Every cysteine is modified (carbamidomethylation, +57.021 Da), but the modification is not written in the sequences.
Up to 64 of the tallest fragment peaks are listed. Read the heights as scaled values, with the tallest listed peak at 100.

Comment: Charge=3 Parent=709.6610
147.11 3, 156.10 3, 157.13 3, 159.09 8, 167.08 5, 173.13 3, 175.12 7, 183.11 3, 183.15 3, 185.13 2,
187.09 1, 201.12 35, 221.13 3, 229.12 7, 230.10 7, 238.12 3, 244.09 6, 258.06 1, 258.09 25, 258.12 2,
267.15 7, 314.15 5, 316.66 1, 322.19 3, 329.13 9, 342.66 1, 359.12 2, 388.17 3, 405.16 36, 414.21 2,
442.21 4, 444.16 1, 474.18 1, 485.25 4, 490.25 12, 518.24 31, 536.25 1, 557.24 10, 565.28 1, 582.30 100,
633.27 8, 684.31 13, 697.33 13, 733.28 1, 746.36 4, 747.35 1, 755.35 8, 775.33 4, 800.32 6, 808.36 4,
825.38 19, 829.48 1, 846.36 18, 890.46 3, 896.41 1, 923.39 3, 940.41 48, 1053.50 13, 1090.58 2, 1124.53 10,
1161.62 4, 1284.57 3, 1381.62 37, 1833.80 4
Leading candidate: DIPCFIPCAIDQDPYFR
Certainty: 99%
Mods: only the fixed ones
Precursor mass error: +0.5 ppm
Explained intensity: 77%
Bonds covered: 13 of 16
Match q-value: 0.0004
Source protein: Tryptophan--tRNA ligase, cytoplasmic (NEMVEDRAFT_v1g217048, A7ST23)
Position in protein: 227-243
Species: Nematostella vectensis
Matched peaks:
582.30 y4
940.41 y7
1381.62 y11
405.16 PCF internal
201.12 a2
518.24 y8-H2O 2+
258.09 PC internal
825.38 y6
1053.50 y8
697.33 y5
557.24 PCAID internal
1124.53 y9
329.13 PCA internal
633.27 b5
230.10 PC-CO internal
175.12 y1
229.12 b2
244.09 DQ internal
442.21 IPCA internal
808.36 y6-NH3
485.25 y3
775.33 PCFIPC internal
746.36 b6
923.39 y7-NH3
157.13 AI-CO internal
1284.57 y10
322.19 y2
359.12 DQD internal
185.13 AI internal
565.28 y4-NH3

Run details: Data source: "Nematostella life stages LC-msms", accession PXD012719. Sample origin: Nematostella vectensis. Digestion was done with trypsin. Source instrument: Q Exactive. Processing: isotope clusters collapsed and converted to charge 1; other peaks left as measured.